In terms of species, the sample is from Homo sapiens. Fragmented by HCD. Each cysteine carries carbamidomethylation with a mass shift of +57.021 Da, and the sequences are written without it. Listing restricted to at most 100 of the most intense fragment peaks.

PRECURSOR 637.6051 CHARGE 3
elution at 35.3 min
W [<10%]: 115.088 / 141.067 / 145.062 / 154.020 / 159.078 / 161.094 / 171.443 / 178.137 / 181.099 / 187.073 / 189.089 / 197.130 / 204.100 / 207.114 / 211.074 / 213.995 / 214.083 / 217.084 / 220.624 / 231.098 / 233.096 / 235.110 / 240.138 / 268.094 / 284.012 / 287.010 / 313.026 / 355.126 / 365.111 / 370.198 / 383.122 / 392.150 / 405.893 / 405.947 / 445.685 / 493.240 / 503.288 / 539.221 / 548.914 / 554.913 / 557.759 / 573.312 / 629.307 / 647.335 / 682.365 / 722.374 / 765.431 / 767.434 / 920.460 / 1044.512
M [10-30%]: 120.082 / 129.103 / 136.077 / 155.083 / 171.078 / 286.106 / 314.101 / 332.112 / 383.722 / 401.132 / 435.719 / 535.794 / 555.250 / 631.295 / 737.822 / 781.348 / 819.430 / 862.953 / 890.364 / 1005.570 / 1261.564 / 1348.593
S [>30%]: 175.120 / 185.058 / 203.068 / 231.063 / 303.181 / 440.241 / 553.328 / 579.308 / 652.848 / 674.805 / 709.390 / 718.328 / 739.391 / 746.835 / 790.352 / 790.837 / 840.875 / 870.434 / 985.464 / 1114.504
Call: DDTSGSSFEDMGELHQR [99%]
Error: +9.7 ppm
Explained intensity: 63%
Bonds covered: 15 of 16
Protein: Protein YIPF3 (YIPF3, Q9GZM5)
Location: 40-56
Taxon: Homo sapiens
Precursor neutral mass: 1909.793 Da
What each peak is: 231.063 (b2), 746.835 (y13(2+)), 739.391 (y6), 870.434 (y7), 985.464 (y8), 790.352 (y14(2+)), 440.241 (y3), 1114.504 (y9), 553.328 (y4), 203.068 (a2), 674.805 (y11(2+)), 718.328 (y12(2+)), 840.875 (y15(2+)), 175.120 (y1), 303.181 (y2), 314.101 (b3-H2O), 120.082 (imm. F), 781.348 (y14-H2O(2+)), 631.295 (y10(2+)), 1261.564 (y10), 435.719 (y7(2+)), 332.112 (b3), 401.132 (b4-H2O), 171.078 (int TS-H2O), 1348.593 (y11), 737.822 (y13-H2O(2+)), 207.114 (int SF-CO), 682.365 (y5), 189.089 (int TS), 557.759 (y9(2+)), 392.150 (int FED), 722.374 (y6-NH3), 161.094 (int TS-CO), 187.073 (int GE), 370.198 (y6(2+)), 493.240 (y8(2+)), 159.078 (int GE-CO), 145.062 (int SG), 235.110 (int SF), 217.084 (int DT), 220.624 (y3(2+))